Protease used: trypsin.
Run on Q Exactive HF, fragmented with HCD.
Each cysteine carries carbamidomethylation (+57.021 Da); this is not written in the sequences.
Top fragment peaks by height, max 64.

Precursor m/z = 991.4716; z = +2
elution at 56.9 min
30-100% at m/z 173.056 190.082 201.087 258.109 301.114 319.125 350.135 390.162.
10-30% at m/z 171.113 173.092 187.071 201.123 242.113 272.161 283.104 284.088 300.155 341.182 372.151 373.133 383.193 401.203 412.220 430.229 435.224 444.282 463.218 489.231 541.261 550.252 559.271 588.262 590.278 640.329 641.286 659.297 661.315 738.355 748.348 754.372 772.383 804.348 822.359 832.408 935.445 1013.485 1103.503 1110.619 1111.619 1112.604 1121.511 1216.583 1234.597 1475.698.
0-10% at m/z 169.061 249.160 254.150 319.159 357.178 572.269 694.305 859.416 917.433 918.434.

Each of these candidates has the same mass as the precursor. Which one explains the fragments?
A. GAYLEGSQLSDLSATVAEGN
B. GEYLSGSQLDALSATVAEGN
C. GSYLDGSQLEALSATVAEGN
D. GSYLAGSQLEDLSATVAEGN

The answer is B. In terms of matched b and y ions, the counts are 9 for A, 16 for B, 9 for C and 9 for D.

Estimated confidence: 99%
Interpreted peaks:
b2-H2O: 169.061
VA internal: 171.113
y2-NH3: 173.056
AT internal: 173.092
b2: 187.071
y2: 190.082
AE internal: 201.087
LS internal: 201.123
ALS-H2O internal: 254.150
AEG internal: 258.109
ALS internal: 272.161
LDA internal: 300.155
y3-H2O: 301.114
y3: 319.125
b3: 350.135
QLD internal: 357.178
y4-H2O: 372.151
y4-NH3: 373.133
y4: 390.162
TVAE internal: 401.203
a4: 435.224
b4: 463.218
y5: 489.231
b5: 550.252
y6-H2O: 572.269
y6: 590.278
y7: 661.315
b7: 694.305
y8: 748.348
b8-H2O: 804.348
b8: 822.359
b9-H2O: 917.433
b9-H2O isotope: 918.434
b9: 935.445
b11-H2O: 1103.503
b11: 1121.511
b12-H2O: 1216.583
b12: 1234.597
b15-H2O: 1475.698